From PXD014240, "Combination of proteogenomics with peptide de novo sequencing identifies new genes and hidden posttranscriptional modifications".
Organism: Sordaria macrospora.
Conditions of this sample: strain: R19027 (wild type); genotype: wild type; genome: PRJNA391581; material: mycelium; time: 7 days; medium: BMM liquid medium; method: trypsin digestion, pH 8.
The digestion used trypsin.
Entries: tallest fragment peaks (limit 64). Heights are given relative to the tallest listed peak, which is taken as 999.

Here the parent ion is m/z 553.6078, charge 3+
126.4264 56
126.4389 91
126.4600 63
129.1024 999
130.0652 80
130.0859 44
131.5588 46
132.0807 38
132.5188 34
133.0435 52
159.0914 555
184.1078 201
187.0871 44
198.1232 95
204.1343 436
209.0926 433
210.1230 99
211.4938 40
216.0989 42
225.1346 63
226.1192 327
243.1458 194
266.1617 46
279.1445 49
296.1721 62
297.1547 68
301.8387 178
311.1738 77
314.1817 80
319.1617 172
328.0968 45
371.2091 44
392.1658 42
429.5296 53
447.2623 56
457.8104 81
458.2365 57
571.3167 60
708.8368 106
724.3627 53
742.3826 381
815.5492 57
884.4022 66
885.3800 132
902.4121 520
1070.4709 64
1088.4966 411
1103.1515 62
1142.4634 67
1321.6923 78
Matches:
#1 NKAGSIWC[Carbamidomethyl]GTHKDGK (near certain)
Theoretical neutral mass: 1657.7995 Da
Explained intensity: 71%
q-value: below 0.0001
Source protein: Uncharacterized protein (SMACR_12792, A0A8S8ZG86)
Protein positions: 110-124
Neutral mass: 1657.802 Da
Residues the ladder does not order: N1-K2, G9-H11, G14-K15
Interpreted peaks:
204.1343 → y2
319.1617 → y3
447.2623 → y4
742.3826 → y7
902.4121 → y8
1088.4966 → y9
708.8368 → y13++
243.1458 → b2
314.1817 → b3
371.2091 → b4
458.2365 → b5
571.3167 → b6
129.1024 → y1-H2O
130.0859 → y1-NH3
724.3627 → y7-H2O
884.4022 → y8-H2O
885.3800 → y8-NH3
1070.4709 → y9-H2O
225.1346 → b2-H2O
226.1192 → b2-NH3
296.1721 → b3-H2O
297.1547 → b3-NH3
216.0989 → int AGS
266.1617 → int HK
133.0435 → imm. C(cam)
159.0914 → imm. W